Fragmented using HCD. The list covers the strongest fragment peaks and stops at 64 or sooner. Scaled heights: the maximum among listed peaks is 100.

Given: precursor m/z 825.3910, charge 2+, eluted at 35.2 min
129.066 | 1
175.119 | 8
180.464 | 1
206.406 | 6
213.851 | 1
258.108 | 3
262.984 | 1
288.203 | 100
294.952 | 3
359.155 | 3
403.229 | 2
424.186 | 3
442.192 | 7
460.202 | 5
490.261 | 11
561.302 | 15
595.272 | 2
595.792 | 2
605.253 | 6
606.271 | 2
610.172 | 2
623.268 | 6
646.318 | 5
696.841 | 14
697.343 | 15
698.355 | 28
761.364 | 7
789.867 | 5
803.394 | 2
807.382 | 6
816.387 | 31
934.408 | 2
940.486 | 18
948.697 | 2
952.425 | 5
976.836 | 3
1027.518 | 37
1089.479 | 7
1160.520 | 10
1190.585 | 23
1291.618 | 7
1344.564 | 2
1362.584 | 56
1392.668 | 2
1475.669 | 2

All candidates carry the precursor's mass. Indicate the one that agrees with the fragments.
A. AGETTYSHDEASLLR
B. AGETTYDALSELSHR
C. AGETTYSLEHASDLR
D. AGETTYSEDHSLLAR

Chosen: C (AGETTYSLEHASDLR). How many b and y ions does each candidate match? 20 for A, 16 for B, 26 for C and 17 for D.

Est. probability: 99%
Marked peaks:
y2: 288.203
b13: 1362.584
y9: 1027.518
parent-H2O(2+): 816.387
y6: 698.355
y10: 1190.585
y8: 940.486
y5: 561.302
y12(2+) isotope: 697.343
y12(2+): 696.841
y4: 490.261
b11: 1160.520
y1: 175.119
b5-H2O: 442.192
b10: 1089.479
y11: 1291.618
y13(2+): 761.364
b6-H2O: 605.253
b6: 623.268
y11(2+): 646.318
b9: 952.425
b5: 460.202
y14(2+): 789.867
b4: 359.155
b3: 258.108
b14: 1475.669
y12: 1392.668
b13-H2O: 1344.564
y10(2+): 595.792
b9-H2O: 934.408
y3: 403.229
a6: 595.272
b2: 129.066